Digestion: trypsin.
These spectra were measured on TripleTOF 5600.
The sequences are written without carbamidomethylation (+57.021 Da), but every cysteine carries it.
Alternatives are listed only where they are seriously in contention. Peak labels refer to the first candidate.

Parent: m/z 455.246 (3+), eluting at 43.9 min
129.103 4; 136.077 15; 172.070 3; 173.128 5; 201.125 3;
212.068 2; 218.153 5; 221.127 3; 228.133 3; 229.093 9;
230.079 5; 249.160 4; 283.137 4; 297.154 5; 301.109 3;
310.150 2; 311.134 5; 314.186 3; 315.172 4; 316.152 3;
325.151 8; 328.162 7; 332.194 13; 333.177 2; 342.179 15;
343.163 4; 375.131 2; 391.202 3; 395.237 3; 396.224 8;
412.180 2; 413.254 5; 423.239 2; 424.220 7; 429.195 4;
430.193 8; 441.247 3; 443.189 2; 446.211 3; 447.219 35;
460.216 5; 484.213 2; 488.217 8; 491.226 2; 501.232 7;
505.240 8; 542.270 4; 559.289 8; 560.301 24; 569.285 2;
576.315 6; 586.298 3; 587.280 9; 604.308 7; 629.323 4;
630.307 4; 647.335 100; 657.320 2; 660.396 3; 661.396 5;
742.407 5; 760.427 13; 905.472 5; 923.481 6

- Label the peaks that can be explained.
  [(129.103, "y1-H2O"), (136.077, "immonium Y"), (172.070, "internal-NG"), (201.125, "y2-NH3"), (218.153, "y2"), (228.133, "internal-GGI"), (229.093, "internal-NGG"), (230.079, "internal-DN"), (310.150, "b4-H2O"), (311.134, "b4-NH3"), (315.172, "y3-NH3"), (316.152, "internal-SID"), (328.162, "b4"), (332.194, "y3"), (342.179, "internal-NGGI"), (343.163, "internal-IDN"), (413.254, "a5"), (423.239, "b5-H2O"), (424.220, "b5-NH3"), (430.193, "y4-NH3"), (441.247, "b5"), (447.219, "y4"), (560.301, "y5"), (576.315, "a6"), (586.298, "b6-H2O"), (587.280, "b6-NH3"), (604.308, "b6"), (629.323, "y6-H2O"), (630.307, "y6-NH3"), (647.335, "y6"), (742.407, "y7-H2O"), (760.427, "y7"), (905.472, "y8-H2O"), (923.481, "y8")]

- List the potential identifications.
  VNGGIYLSIDNAK [high, 99%]